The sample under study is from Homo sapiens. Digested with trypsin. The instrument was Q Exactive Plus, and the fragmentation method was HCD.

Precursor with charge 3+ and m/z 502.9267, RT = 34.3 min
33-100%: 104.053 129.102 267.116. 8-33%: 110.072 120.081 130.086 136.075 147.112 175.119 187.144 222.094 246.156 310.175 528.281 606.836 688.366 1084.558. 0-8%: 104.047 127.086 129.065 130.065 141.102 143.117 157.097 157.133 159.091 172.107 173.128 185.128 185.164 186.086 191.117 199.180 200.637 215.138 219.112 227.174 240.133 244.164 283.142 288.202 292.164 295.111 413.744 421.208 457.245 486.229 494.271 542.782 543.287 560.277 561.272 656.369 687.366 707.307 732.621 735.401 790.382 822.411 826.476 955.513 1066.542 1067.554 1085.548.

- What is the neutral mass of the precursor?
  1505.758 Da, i.e. (m/z − 1.00728) × 3.

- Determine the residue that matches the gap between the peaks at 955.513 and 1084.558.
  The gap is 129.045, which matches glutamate (E), residue mass 129.043.

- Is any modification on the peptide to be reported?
  No modifications to list.

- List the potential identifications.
  1. MYKEEGLKAFYK (prob. 0.99)

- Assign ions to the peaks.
  - y1-H2O, 129.102
- imm. M, 104.053
- a2, 267.116
- imm. Y, 136.075
- y1, 147.112
- imm. F, 120.081
- y1-NH3, 130.086
- y10 2+, 606.836
- y11 2+, 688.366
- y4, 528.281
- y9, 1084.558
- y2, 310.175
- y2-H2O, 292.164
- y5, 656.369
- y7, 826.476
- y8, 955.513
- y3, 457.245
- y9-NH3, 1067.554
- y9-H2O, 1066.542
- b2, 295.111
- y9 2+ M+1, 543.287
- y9 2+, 542.782
- internal YKE, 421.208
- internal AF-CO, 191.117
- internal AF, 219.112
- y7 2+, 413.744

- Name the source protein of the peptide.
  Solute carrier family 25 member 3 (SLC25A3, Q00325), residues 207 to 218.

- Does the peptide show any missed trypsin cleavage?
  Yes, 2: after K3 and K8.

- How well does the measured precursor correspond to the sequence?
  The calculated m/z comes out at 502.9269, for an error of -0.4 ppm.

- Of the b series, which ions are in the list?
  b2.